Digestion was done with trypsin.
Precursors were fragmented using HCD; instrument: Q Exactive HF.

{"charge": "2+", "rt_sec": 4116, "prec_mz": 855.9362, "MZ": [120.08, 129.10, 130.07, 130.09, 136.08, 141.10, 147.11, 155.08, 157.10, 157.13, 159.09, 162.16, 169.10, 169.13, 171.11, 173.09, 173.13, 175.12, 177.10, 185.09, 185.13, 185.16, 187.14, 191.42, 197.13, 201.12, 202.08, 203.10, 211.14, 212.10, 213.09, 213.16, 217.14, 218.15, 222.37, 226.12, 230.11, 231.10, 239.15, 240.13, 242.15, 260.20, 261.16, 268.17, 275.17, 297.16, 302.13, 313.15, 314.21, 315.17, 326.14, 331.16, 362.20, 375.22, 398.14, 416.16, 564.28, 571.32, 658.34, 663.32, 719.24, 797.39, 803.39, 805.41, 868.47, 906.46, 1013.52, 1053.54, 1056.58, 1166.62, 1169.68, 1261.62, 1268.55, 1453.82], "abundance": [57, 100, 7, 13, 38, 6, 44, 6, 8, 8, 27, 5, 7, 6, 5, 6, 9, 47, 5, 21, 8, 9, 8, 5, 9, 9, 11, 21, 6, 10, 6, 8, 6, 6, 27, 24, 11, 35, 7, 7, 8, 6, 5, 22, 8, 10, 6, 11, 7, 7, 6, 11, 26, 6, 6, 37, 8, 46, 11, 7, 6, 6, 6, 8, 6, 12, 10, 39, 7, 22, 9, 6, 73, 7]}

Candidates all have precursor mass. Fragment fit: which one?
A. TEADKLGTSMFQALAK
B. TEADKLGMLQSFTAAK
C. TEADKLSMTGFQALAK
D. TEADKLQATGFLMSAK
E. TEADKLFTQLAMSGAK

E - TEADKLFTQLAMSGAK. b and y ions matched to peaks: 8 for A, 8 for B, 8 for C, 8 for D and 12 for E.

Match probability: 0.99
Peak assignments:
129.10	y1-H2O
120.08	F immonium
147.11	y1
1053.54	y10
231.10	b2
362.20	y4
1166.62	y11
203.10	a2
130.09	y1-NH3
906.46	b8
658.34	b6
201.12	y2-NH3
805.41	b7
564.28	y6
275.17	y3
315.17	int ADK
213.09	b2-H2O
218.15	y2
302.13	b3